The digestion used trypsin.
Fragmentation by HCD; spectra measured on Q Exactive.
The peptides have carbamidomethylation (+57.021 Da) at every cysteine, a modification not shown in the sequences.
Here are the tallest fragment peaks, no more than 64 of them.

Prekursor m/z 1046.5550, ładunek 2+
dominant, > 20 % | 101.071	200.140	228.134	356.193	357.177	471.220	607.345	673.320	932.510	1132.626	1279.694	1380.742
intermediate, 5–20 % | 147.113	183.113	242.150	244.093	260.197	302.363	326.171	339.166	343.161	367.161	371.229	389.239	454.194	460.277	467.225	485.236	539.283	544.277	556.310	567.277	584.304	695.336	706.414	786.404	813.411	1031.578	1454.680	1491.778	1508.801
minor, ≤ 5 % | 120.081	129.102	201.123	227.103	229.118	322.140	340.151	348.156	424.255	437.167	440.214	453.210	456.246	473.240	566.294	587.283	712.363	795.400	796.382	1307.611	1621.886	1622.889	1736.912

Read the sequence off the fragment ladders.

The precursor appears at m/z 1046.5550 with charge 2+; its neutral mass is 2091.095 Da.

The y ladder begins at 19.018 (water plus a proton) and is read from the C-terminus:
y1 147.113: +128.095 = K
y2 260.197: +113.084 = L/I
y3 389.239: +129.042 = E
y4 460.277: +71.038 = A
y5 607.345: +147.068 = F
y6 706.414: +99.069 = V
y8 932.510: +226.096 = a mass that would fit E + P
y9 1031.578: +99.068 = V
y10 1132.626: +101.048 = T
y11 1279.694: +147.068 = F
y12 1380.742: +101.048 = T
y13 1508.801: +128.059 = Q
y14 1621.886: +113.085 = L/I
y15 1736.912: +115.026 = D
What remains between the final y ion and the whole peptide (MH+)? 355.19 = residues left unassigned

Series: b; read from: N-terminus; start: a proton (1.007):
b2 228.134: +227.127 = a mass that would fit A + R, or L/I + N, or Q + V
b3 356.193: +128.059 = Q
b4 471.220: +115.027 = D
b5 584.304: +113.084 = L/I
b6 712.363: +128.059 = Q
b7 813.411: +101.048 = T

Combined: {227.127}QDLQTFTV{226.096}VFAELK. These steps give only the mass of each gap. I and L are not distinguished.

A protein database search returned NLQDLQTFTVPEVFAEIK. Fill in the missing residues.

Gap 227.127 -> NL (227.127)
Gap 226.096 -> PE (226.095)
Calculated mass 2091.089 Da; observed 2091.095 Da.

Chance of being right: 0.99
Labelled peaks: 147.113 [y1 +K] | 260.197 [y2 +I] | 389.239 [y3 +E] | 460.277 [y4 +A] | 607.345 [y5 +F] | 706.414 [y6 +V] | 932.510 [y8 +PE] | 1031.578 [y9 +V] | 1132.626 [y10 +T] | 1279.694 [y11 +F] | 1380.742 [y12 +T] | 1508.801 [y13 +Q] | 1621.886 [y14 +L] | 1736.912 [y15 +D] | 228.134 [b2 +NL] | 356.193 [b3 +Q] | 471.220 [b4 +D] | 584.304 [b5 +L] | 712.363 [b6 +Q] | 813.411 [b7 +T] | 129.102 [y1-H2O] | 371.229 [y3-H2O] | 1491.778 [y13-NH3] | 339.166 [b3-NH3] | 453.210 [b4-H2O] | 454.194 [b4-NH3] | 566.294 [b5-H2O] | 567.277 [b5-NH3] | 695.336 [b6-NH3] | 795.400 [b7-H2O] | 796.382 [b7-NH3] | 200.140 [a2] | 556.310 [a5] | 183.113 [internal TV-H2O] | 201.123 [internal TV] | 227.103 [internal PE] | 229.118 [internal DL] | 242.150 [internal LQ] | 244.093 [internal QD] | 326.171 [internal VPE] | 348.156 [internal FAE] | 357.177 [internal LQD] | 473.240 [internal PEVF] | 485.236 [internal QDLQ] | 544.277 [internal PEVFA] | 673.320 [internal PEVFAE] | 101.071 [immonium Q] | 120.081 [immonium F] | 1622.889 [y14 iso1]